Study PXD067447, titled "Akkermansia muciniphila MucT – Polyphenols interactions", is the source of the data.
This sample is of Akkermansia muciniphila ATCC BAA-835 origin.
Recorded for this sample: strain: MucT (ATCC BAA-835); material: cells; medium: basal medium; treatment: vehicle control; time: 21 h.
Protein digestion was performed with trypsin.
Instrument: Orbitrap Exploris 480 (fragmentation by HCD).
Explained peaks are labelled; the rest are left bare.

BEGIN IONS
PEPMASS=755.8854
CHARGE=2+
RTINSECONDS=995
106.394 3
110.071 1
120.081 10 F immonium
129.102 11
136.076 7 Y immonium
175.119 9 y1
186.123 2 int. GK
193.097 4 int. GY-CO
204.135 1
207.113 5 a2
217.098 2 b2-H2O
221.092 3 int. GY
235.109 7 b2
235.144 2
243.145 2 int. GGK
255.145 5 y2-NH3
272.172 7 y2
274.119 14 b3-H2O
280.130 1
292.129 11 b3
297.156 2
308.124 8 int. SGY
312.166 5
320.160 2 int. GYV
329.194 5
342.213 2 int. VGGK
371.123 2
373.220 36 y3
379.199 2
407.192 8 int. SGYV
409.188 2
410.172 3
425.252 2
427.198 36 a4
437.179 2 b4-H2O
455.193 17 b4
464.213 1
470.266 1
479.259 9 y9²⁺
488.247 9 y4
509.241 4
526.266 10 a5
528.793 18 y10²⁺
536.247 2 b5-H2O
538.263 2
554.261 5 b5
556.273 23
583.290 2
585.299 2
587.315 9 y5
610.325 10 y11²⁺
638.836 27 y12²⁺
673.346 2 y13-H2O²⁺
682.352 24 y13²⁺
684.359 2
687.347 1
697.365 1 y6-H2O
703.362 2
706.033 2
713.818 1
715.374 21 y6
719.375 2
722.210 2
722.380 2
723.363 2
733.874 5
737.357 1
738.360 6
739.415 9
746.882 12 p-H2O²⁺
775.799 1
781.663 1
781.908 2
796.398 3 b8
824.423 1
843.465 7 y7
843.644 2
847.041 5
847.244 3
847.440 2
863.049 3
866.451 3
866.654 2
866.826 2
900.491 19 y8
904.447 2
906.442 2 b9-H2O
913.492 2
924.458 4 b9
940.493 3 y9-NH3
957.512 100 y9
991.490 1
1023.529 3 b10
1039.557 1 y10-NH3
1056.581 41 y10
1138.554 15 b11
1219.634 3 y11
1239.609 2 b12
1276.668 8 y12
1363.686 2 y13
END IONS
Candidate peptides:
1. FSGYVGGKQVDTPR 99%
Modifications: none | Theoretical neutral mass: 1509.7576 Da | Matched intensity: 79% | Cleavages seen: 13 of 13 | Protein match: Large ribosomal subunit protein uL13 (rplM, B2URH4) | Position in protein: 77-90 | Protein's organism: Akkermansia muciniphila